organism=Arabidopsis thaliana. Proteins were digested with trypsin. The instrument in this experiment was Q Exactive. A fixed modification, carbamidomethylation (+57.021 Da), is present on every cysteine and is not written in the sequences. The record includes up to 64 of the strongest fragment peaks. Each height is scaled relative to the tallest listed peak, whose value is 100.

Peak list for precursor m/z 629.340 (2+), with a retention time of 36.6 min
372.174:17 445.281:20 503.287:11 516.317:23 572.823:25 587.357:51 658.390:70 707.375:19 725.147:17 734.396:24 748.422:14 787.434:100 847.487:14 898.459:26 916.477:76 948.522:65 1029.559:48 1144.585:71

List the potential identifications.
IDLEEAAAQLGK [very high]

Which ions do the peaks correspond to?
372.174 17 ?
445.281 20 y4
503.287 11 ?
516.317 23 y5
572.823 25 ?
587.357 51 y6
658.390 70 y7
707.375 19 ?
725.147 17 ?
734.396 24 ?
748.422 14 ?
787.434 100 y8
847.487 14 ?
898.459 26 y9-H2O
916.477 76 y9
948.522 65 ?
1029.559 48 y10
1144.585 71 y11

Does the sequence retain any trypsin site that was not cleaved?
Count: 0.

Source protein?
Probable adenylate kinase 6, chloroplastic (At2g39270, Q84JF7), residues 40 to 51.

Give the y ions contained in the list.
y4, y5, y6, y7, y8, y9, y10 and y11.

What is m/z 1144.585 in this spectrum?
At m/z 1144.585: y11, corresponding to the last 11 residues (DLEEAAAQLGK), charge 1+.